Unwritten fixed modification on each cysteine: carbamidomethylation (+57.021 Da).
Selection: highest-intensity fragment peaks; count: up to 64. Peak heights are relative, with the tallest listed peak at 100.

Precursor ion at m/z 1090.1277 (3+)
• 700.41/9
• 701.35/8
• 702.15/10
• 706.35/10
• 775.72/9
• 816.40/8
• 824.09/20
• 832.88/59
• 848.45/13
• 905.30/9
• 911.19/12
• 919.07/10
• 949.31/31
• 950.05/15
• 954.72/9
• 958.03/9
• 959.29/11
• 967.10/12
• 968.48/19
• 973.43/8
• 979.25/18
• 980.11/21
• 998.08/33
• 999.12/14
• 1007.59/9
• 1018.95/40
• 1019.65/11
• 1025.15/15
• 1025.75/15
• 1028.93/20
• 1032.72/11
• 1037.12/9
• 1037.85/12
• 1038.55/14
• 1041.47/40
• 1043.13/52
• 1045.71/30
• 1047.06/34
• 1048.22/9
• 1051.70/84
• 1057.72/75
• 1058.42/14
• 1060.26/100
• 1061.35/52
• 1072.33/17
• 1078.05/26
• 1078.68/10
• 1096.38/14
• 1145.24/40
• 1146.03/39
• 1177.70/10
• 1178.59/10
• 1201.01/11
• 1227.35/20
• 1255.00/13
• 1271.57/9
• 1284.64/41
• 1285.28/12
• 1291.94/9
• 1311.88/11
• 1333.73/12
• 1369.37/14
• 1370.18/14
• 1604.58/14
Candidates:
1. TEATQGLDYVPSAGTIS(ph)PTS(ph)S(ph)LEEDKGFK | uncertain
2. TEATQGLDYVPSAGTIS(ph)PT(ph)SS(ph)LEEDKGFK | outside chance
3. TEATQGLDYVPSAGT(ph)IS(ph)PTSS(ph)LEEDKGFK | outside chance
4. TEATQGLDYVPSAGTIS(ph)PT(ph)S(ph)SLEEDKGFK | outside chance
Matched peaks under the best match:
ion	m/z
y6-NH3	706.35
b8	816.40
y13²⁺	832.88
y16²⁺	968.48
b9	979.25
y19-H3PO4²⁺ or y18²⁺	1047.06
p-H3PO4³⁺	1057.72
b10	1078.68
y19²⁺ or y20-H3PO4²⁺	1096.38
y20²⁺	1145.24
y21²⁺	1227.35
y22²⁺	1284.64
b13	1333.73
b16	1604.58

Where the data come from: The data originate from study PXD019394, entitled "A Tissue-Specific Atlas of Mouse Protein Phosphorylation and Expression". The biological material was derived from Mus musculus. Sample conditions: run type: fraction series; material: testis; extract: phosphopeptides, SCX-IMAC enrichment; fraction: 2. Digestion was done with trypsin. MS instrument: LTQ Orbitrap | fragmentation: CID. Fragments were measured at unit resolution, so match them within 0.5 m/z.